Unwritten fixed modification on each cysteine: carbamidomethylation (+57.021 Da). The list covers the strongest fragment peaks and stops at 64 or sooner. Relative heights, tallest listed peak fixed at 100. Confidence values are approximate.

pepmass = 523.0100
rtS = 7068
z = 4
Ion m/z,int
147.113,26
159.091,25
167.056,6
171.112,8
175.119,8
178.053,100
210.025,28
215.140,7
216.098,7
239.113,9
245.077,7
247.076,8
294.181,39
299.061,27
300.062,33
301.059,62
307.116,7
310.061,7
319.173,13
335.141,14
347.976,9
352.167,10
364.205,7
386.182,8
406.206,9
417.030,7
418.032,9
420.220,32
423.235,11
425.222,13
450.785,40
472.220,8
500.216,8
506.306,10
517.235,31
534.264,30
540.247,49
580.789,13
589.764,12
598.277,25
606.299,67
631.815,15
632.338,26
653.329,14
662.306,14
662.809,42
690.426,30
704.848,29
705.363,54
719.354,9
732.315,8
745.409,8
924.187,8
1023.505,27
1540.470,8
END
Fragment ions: 147.113 y1 +K | 294.181 y2 +F | 425.222 y3 +M | 540.247 y4 +D | 653.329 y5 +L | 1023.505 y8 +EQL | 580.789 y9++ +H | 704.848 y11++ +FT | 406.206 b3 +KYN | 534.264 b4 +Q | 598.277 b9++ | 662.306 b10++ +Q | 517.235 b4-NH3 | 589.764 b9-NH3++ | 386.182 int(FTH)
Best candidate: KYNQFFTHEQLLDMFK
Chance of being right: 0.99
PTMs: none; Molecular formula: C98H141N23O26S; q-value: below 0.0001; Source protein: Fatty acid synthase (fasn-1, P91871); Species: Caenorhabditis elegans; Measured neutral mass: 2088.011 Da

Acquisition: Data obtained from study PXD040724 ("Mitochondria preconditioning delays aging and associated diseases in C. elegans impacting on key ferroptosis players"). The analysed material came from Caenorhabditis elegans. Sample conditions: material: whole worms; extract: tryptic digest of worm lysate. Peptides were produced with trypsin as the protease. Measured on Q Exactive.